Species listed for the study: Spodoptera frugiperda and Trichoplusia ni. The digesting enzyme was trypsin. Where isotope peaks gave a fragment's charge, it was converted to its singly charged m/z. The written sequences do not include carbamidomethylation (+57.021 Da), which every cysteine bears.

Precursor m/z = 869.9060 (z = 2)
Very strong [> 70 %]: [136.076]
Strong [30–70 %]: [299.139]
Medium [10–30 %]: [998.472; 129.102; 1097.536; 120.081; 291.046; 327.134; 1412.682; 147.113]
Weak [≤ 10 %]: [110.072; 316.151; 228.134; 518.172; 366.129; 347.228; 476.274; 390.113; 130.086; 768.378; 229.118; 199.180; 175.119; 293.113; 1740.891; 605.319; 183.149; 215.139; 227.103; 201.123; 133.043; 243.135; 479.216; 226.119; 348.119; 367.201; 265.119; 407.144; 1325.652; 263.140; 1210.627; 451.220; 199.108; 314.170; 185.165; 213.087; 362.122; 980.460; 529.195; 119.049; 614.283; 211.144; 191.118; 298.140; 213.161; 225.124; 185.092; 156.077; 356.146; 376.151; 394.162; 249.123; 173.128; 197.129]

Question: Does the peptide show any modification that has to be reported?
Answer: No, none.

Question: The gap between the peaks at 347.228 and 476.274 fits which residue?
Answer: The interval measures 129.046 and matches glutamate (E), residue mass 129.043.

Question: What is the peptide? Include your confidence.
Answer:
* YYSDLVETYEESIK	0.99

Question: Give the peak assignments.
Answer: {"y(1)-18": 129.102, "y(1)-17": 130.086, "imm. Y": 136.076, "y(1)": 147.113, "internal SI-28": 173.128, "internal LV-28": 185.165, "internal SI": 201.123, "internal LV": 213.161, "internal DL": 229.118, "internal TY": 265.119, "internal YE": 293.113, "internal SDL-18": 298.140, "a(2)": 299.139, "internal SDL": 316.151, "b(2)": 327.134, "y(3)": 347.228, "internal YSD-18": 348.119, "internal YSD": 366.129, "internal ETY-18": 376.151, "internal ETY": 394.162, "y(4)": 476.274, "internal YSDL": 479.216, "b(4)": 529.195, "y(5)": 605.319, "y(6)": 768.378, "y(8)-18": 980.460, "y(8)": 998.472, "y(9)": 1097.536, "y(10)": 1210.627, "y(11)": 1325.652, "y(12)": 1412.682}